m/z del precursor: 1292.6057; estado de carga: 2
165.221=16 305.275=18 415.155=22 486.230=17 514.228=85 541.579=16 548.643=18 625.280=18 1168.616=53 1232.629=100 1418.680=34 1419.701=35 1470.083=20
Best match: DGQNVYFNDIWPSM[Oxidation]DEINALVK
Certainty: 0.60
Neutral mass: 2583.197 Da
Interpreted peaks: 1232.629 [y(11)], 1418.680 [y(12) +W], 415.155 [b(4)], 514.228 [b(5) +V], 1168.616 [y(11)-64], 486.230 [a(5)]

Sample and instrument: The material is from Bacillus subtilis subsp. subtilis str. 168. Digest: trypsin. Tandem mass spectra were obtained on Q Exactive.